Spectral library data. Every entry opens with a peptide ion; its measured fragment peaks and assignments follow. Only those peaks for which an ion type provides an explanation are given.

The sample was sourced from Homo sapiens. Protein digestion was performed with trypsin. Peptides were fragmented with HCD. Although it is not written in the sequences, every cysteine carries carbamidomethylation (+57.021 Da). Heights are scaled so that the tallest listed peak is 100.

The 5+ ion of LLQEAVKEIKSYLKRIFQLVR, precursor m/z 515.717
> 175.1192/16 y_1+
> 199.1807/92 a_2+
> 227.1755/18 b_2+
> 329.1459/5 internal-QEA
> 371.1899/5 internal-LQE
> 371.2320/4 internal-KEI
> 387.2717/3 y_3+
> 445.9471/3 y_10+++
> 446.2784/3 y_10+++ isotope
> 466.2949/3 y_7++
> 474.9584/16 y_11+++
> 512.3163/5 parent-NH3^5
> 517.6566/15 y_12+++
> 530.3444/17 y_8++
> 555.3517/27 y_13+++
> 586.8854/25 y_9++
> 598.3645/7 y_14+++
> 641.0635/39 y_15+++
> 668.4182/27 y_10++
> 674.0869/16 y_16+++
> 697.7648/46 y_17+++
> 702.9307/4 y_11-H2O++
> 703.4252/8 y_11-NH3++
> 711.9331/100 y_11++
> 740.7796/91 y_18+++
> 775.4823/4 y_6+
> 775.9804/36 y_12++
> 783.4673/17 y_19+++
> 832.5222/22 y_13++
> 897.0440/24 y_14++
> 911.5243/4 b_8+
> 961.0931/13 y_15++
Certainty: 99%

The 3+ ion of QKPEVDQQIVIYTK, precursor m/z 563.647
> 129.1027/49 y_1-H2O+
> 130.0868/11 y_1-NH3+
> 136.0762/12 imm. Y
> 147.1133/26 y_1+
> 185.1655/24 internal-IV-CO
> 187.1084/3 internal-VD-CO
> 199.1084/9 internal-PE-CO
> 213.1602/21 internal-IV
> 215.1032/4 internal-VD
> 227.1036/38 internal-PE
> 230.1501/18 y_2-H2O+
> 237.1242/5 internal-YT-CO
> 239.1513/28 b_2-H2O+
> 240.1347/32 b_2-NH3+
> 242.1503/8 internal-QI
> 244.0936/15 internal-DQ
> 248.1614/49 y_2+
> 257.1252/3 internal-QQ
> 265.1191/13 internal-YT
> 277.1559/5 internal-IY
> 308.1627/3 internal-PEV-H2O
> 326.1719/21 internal-PEV
> 326.2453/12 internal-IVI
> 340.1751/10 b_6-H2O++
> 372.1517/4 internal-DQQ
> 378.2025/9 internal-IYT
> 393.2149/12 y_3-H2O+
> 404.2045/9 b_7-H2O++
> 404.7009/3 b_7-NH3++
> 411.2248/86 y_3+
> 423.7582/4 y_7-H2O++
> 441.1985/36 internal-PEVD
> 465.2513/4 b_4-H2O+
> 466.2362/14 b_4-NH3+
> 468.2317/3 b_8-H2O++
> 468.7303/9 b_8-NH3++
> 477.2692/8 internal-VIYT
> 506.2948/3 y_4-H2O+
> 524.3105/67 y_4+
> 565.3011/27 b_5-NH3+
> 569.2578/10 internal-PEVDQ
> 605.3640/3 y_5-H2O+
> 623.3785/100 y_5+
> 680.3267/24 b_6-NH3+
> 697.3559/16 b_6+
> 736.4638/52 y_6+
> 808.3899/9 b_7-NH3+
> 847.4990/12 y_7-NH3+
> 864.5204/3 y_7+
> 936.4536/14 b_8-NH3+
Certainty: 99%